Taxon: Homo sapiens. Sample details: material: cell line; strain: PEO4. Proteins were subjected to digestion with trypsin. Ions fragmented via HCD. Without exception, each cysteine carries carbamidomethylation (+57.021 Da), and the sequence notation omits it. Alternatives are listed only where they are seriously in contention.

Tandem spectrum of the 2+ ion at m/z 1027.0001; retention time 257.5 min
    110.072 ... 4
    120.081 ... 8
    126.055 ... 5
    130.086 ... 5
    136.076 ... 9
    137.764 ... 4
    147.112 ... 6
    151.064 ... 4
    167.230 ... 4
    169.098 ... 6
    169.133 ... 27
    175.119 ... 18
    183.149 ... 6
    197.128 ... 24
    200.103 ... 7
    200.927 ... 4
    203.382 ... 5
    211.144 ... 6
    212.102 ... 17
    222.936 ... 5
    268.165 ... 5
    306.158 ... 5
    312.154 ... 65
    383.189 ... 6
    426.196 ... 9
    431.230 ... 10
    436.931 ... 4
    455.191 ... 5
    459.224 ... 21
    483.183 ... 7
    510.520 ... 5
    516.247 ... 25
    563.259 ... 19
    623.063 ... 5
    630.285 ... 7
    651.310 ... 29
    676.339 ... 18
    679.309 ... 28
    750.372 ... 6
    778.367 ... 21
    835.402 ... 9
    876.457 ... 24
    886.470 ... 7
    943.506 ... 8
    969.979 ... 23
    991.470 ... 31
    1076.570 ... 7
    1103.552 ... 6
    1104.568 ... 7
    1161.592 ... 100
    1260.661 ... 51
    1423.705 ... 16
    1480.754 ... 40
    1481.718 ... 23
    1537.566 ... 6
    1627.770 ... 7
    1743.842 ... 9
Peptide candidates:
1) [Carbamyl]-APVDFGYVGIDSILEQMR: 0.99
PTMs: carbamylation on the N-terminus
Chemical formula: C91H141N23O29S
Calculated monoisotopic mass: 2051.9986 Da
Precursor mass error: -6.3 ppm
Cleavages seen: 14 of 17
Protein: Septin-9 (SEPTIN9, Q9UHD8)
Stretches of unproven order: V3-D4, S12-I13, E15-Q16
Assigned peaks: [(1161.592, "y10"), (312.154, "internal PVD"), (1260.661, "y11"), (1480.754, "y13"), (991.470, "y8"), (679.309, "internal PVDFGY"), (169.133, "internal PV-CO"), (516.247, "internal PVDFG"), (876.457, "y7"), (197.128, "internal PV"), (969.979, "y17++"), (459.224, "internal PVDF"), (563.259, "y4"), (175.119, "y1"), (676.339, "y5"), (212.102, "b2"), (1423.705, "y12"), (136.076, "imm Y"), (426.196, "b4"), (120.081, "imm F"), (630.285, "b6"), (1104.568, "y9"), (483.183, "internal DFGY"), (306.158, "y2")]